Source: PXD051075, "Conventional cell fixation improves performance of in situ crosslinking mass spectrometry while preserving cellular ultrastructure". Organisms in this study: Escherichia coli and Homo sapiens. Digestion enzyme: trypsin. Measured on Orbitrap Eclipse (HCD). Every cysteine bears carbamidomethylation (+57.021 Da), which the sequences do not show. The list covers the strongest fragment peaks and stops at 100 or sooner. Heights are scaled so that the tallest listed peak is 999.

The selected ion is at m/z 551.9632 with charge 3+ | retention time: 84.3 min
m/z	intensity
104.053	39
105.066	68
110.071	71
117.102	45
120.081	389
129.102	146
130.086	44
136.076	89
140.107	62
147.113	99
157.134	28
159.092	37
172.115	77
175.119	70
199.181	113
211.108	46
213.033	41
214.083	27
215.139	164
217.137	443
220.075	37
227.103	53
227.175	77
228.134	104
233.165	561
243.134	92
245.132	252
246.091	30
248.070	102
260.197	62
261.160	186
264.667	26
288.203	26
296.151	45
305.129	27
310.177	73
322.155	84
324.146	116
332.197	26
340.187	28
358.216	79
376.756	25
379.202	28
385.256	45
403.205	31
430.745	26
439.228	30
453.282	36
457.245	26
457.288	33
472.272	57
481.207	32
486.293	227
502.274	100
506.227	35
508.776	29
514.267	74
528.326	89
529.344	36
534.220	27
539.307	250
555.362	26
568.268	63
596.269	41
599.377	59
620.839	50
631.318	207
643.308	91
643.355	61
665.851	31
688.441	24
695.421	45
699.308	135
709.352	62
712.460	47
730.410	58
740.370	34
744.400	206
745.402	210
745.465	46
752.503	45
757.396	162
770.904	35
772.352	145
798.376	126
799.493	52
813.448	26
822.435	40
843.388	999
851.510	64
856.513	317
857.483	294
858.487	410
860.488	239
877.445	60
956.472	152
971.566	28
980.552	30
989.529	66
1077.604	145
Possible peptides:
  VQWYPEGVK[Propionyl]QHVK - 40%
  another sequence or form - 60%
Precursor neutral mass: 1652.868 Da
Annotation:
147.113	y1
695.421	y5
851.510	y7
980.552	y8
1077.604	y9
539.307	y9 2+
620.839	y10 2+
228.134	b2
129.102	y1-H2O
130.086	y1-NH3
211.108	b2-NH3
110.071	imm. H
136.076	imm. Y
159.092	imm. W